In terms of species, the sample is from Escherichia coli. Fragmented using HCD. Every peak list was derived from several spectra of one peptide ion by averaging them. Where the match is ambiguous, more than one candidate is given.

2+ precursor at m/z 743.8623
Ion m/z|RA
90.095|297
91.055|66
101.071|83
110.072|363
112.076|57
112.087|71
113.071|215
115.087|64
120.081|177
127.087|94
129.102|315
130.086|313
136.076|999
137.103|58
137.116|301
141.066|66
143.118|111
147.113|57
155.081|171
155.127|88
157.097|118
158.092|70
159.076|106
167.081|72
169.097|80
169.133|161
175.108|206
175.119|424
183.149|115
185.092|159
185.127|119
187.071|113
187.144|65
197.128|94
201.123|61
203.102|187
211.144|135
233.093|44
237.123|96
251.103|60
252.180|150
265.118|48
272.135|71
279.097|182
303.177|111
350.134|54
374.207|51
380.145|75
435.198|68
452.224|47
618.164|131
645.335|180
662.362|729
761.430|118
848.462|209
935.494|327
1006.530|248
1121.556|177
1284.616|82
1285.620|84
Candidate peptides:
* TTYDASSVPLYNR 0.99
Modified residues: none | Intensity explained: 61% | Protein match: Dipeptide-binding protein (dppA, P23847) | Residues: 51-63 | Taxon: Escherichia coli
Assigned peaks: 112.087 imm. R-NH3 | 136.076 imm. Y | 141.066 int. AS-H2O | 158.092 y1-NH3 | 159.076 int. AS | 169.133 int. VP-CO | 175.108 a2 | 175.119 y1 | 183.149 int. PL-CO | 185.092 b2-H2O | 187.071 int. DA | 197.128 int. VP | 203.102 b2 | 211.144 int. PL | 237.123 int. TY-CO | 251.103 int. YD-CO | 265.118 int. TY | 272.135 y2-NH3 | 279.097 int. YD | 350.134 int. YDA | 374.207 int. PLY | 380.145 int. TYD | 435.198 y3-NH3 | 452.224 y3 | 645.335 y5-NH3 | 662.362 y5 | 761.430 y6 | 848.462 y7 | 935.494 y8 | 1006.530 y9 | 1121.556 y10 | 1284.616 y11 | 1285.620 y11 isotope